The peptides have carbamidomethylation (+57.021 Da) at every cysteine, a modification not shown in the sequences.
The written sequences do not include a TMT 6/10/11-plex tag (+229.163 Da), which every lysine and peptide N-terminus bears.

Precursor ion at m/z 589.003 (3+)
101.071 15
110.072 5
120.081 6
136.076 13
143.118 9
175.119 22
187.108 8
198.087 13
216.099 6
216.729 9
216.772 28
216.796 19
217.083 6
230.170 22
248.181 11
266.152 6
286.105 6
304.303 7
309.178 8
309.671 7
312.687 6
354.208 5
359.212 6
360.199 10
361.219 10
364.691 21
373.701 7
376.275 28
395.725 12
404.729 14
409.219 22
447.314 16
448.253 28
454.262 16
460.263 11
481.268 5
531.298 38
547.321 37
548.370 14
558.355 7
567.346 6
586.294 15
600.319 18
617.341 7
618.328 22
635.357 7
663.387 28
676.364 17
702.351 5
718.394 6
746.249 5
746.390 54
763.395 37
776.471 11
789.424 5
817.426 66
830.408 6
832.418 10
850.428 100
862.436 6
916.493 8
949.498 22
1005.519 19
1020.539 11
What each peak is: {"376.275": "y1", "663.387": "y4", "230.170": "whole tag", "600.319": "b9-H2O 2+", "447.314": "y2", "454.262": "b2", "404.729": "b6-H2O 2+", "136.076": "immonium Y", "776.471": "y5", "567.346": "b3", "312.687": "b4 2+", "110.072": "immonium H", "354.208": "b5-H2O 2+"}
First choice: SHLGTTYLDTAK
Chance of being right: 0.99
Calculated mass: 1763.9823 Da; Intensity explained: 18%; Bonds covered: 7 of 11; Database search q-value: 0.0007; Order not fixed by the main ion series: S1-H2, T5-Y7, D9-T10
Another precursor seems to contribute: ETASQAVSSEVSSVR/3 at m/z 589.31, with y1 175.119, y3 361.219, y4 448.253, b2 460.263, b3 531.298, y5 547.321, b4 618.328, y6 676.364, b5 746.390, y7 763.395, b6 817.426, y8 850.428, b7 916.493, y9 949.498, y10 1020.539

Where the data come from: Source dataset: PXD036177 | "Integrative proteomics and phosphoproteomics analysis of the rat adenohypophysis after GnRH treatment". The sample was obtained from Rattus norvegicus. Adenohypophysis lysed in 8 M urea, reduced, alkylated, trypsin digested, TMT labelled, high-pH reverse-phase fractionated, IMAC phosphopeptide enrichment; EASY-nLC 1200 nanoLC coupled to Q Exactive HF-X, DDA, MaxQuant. Experimental condition: material: adenohypophysis; multiplexed conditions: negative control and GnRH (gonadorelin) treated. The digestion used trypsin. Acquired with HCD fragmentation.